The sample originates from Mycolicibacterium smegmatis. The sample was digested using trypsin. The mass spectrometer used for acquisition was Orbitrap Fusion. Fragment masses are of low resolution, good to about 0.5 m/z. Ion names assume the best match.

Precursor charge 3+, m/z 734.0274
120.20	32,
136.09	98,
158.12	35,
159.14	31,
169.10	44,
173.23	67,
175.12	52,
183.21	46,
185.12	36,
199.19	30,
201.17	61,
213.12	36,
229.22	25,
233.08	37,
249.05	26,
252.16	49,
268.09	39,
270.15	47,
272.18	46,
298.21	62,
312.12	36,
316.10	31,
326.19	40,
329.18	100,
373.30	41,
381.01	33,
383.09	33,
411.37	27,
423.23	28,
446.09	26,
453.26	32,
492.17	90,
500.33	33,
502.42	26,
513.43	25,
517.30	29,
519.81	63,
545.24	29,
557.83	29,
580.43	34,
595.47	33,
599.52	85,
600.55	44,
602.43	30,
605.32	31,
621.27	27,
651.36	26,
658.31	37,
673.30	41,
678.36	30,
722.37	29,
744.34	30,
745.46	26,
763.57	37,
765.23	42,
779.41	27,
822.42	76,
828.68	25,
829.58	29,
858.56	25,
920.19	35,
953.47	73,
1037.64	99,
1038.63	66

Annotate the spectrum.
| m/z | ion |
|---|---|
| 175.12 | y1 +R |
| 329.18 | y3 +PG |
| 492.17 | y4 +Y |
| 605.32 | y5 +L |
| 765.23 | y6 +C[+57.0215] |
| 822.42 | y7 +G |
| 953.47 | y8 +M |
| 828.68 | y15^2+ |
| 446.09 | b4 |
| 545.24 | b5 +V |
| 658.31 | b6 +I |
| 517.30 | a5 |
| 120.20 | immonium F |
| 136.09 | immonium Y |

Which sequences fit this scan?
1. YNPAVIAQAFATMGC[+57.0215]LYPGR	99%

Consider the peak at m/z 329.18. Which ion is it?
What appears at m/z 329.18 is y3, namely the last 3 residues (PGR), charge 1+.